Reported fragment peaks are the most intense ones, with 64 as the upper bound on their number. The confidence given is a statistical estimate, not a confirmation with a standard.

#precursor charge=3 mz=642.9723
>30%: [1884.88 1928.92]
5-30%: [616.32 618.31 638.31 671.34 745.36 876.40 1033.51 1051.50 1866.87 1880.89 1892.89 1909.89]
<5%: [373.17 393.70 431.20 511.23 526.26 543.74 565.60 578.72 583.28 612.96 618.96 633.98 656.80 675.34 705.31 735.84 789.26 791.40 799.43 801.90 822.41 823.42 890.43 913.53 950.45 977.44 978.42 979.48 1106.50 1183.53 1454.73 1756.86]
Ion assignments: 526.26 b10^2; 583.28 b11-NH3^2; 616.32 y5; 618.31 b6; 675.34 b7; 745.36 y6; 822.41 b8; 876.40 y7; 977.44 y8; 1033.51 b10-H2O; 1051.50 b10
Ranked matches: {"KPSFSAGFQTMEPSAWR": "fairly high, 90%"}
Modified residues: none
Formula: C87H127N23O25S
Explained intensity: 19%
Backbone bonds with an ion: 7 of 16
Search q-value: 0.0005
From protein: FAD-binding PCMH-type domain-containing protein (PDIGIT_LOCUS3273, A0A9W4U6C0)
Position in protein: 333-349
Observed mass: 1925.895 Da
Stretches of unproven order: K1-A6, P13-R17

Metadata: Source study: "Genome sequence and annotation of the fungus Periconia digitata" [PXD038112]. Taxonomy: Periconia digitata. Sample details: strain: Y3 (CNCM I-4278); material: mycelium. Enzyme: trypsin. MS/MS acquired on timsTOF Pro.